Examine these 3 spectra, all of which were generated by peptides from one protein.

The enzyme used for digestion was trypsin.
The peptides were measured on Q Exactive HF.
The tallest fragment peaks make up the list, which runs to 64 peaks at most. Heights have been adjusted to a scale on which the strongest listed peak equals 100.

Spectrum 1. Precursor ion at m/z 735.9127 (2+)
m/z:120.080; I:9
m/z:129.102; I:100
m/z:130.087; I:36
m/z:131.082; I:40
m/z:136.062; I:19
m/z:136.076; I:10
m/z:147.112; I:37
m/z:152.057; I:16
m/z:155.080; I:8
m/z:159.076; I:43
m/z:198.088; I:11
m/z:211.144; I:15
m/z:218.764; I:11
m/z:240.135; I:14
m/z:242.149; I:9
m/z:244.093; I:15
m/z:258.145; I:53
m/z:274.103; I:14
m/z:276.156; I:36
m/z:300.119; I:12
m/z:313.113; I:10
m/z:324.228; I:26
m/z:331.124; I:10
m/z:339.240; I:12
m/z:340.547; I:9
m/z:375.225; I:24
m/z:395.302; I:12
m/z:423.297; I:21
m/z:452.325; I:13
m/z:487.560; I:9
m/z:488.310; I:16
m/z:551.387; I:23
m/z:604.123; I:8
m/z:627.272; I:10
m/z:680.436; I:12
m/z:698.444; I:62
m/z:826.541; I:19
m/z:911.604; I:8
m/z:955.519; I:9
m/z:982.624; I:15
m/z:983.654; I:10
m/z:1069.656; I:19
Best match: SADGASGVKPLLVEK [99%]
Explained peaks:
y1 147.112
y2 276.156
y3 375.225
y4 488.310
y6 698.444
y7 826.541
y9 982.624
y10 1069.656
b2 159.076
b3 274.103
b4 331.124
y1-H2O 129.102
y1-NH3 130.087
y2-H2O 258.145
y6-H2O 680.436
b4-H2O 313.113
b8-H2O 627.272
a2 131.082
internal-PL 211.144
internal-ADG 244.093
internal-PLL 324.228
internal-KPL 339.240
internal-PLLV 423.297
internal-KPLL 452.325

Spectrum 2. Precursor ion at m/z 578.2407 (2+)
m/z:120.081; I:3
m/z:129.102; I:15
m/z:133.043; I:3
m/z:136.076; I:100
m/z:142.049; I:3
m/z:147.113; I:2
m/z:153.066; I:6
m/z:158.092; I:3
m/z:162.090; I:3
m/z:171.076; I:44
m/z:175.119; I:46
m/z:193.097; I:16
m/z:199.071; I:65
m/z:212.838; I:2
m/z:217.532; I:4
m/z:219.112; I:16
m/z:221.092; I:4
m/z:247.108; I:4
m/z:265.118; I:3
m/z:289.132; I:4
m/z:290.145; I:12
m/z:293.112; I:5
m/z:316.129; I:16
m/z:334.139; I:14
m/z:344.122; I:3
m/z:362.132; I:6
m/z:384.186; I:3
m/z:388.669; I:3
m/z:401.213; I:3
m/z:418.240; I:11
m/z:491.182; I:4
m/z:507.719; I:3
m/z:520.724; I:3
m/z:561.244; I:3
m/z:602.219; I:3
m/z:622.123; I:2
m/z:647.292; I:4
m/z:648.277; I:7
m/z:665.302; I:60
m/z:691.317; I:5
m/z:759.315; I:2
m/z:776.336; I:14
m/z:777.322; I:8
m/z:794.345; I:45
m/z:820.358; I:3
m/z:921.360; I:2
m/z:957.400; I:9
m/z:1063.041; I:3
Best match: [Delta:H(2)C(2)]-DGYESC[Carbamidomethyl]KDR [90%]
Explained peaks:
y1 175.119
y2 290.145
y3 418.240
y5 665.302
y6 794.345
y7 957.400
y8²⁺ 507.719
b1 142.049
b2 199.071
b3 362.132
b4 491.182
y1-NH3 158.092
y3-NH3 401.213
y4-NH3 561.244
y5-H2O 647.292
y5-NH3 648.277
y6-H2O 776.336
y6-NH3 777.322
y6-H2O²⁺ 388.669
b3-H2O 344.122
a2 171.076
a3 334.139
internal-GY-CO 193.097
internal-GY 221.092
internal-YE-CO 265.118
internal-C[Carbamidomethyl]K 289.132
internal-YE 293.112
imm. C(cam) 133.043
imm. Y 136.076

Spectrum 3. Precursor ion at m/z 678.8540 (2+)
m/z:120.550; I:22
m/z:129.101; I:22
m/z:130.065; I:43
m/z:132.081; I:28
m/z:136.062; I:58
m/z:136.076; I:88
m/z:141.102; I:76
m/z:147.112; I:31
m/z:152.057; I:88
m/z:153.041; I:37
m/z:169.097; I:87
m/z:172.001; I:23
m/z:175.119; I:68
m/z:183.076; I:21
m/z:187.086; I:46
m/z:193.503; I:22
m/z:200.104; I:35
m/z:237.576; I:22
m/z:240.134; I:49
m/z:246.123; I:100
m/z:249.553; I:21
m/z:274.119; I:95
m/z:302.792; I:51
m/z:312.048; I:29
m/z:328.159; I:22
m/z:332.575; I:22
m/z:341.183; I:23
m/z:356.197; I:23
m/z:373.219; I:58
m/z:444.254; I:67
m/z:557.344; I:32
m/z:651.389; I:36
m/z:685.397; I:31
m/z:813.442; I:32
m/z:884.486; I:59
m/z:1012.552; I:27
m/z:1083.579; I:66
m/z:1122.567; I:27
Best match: SWAQAQQIAPTR [99%]
Explained peaks:
y1 175.119
y3 373.219
y4 444.254
y5 557.344
y6 685.397
y8 884.486
y9 1012.552
y10 1083.579
b2 274.119
y3-NH3 356.197
a2 246.123
internal-QAQ 328.159

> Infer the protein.
Ice nucleation protein (PROFUN_00189, A0A2P6P0Y4, Planoprotostelium fungivorum).

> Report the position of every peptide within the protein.
SADGASGVKPLLVEK (220-234), SWAQAQQIAPTR (640-651), DGYESCKDR (866-874).

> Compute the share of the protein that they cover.
36 of 930 residues covered (4%).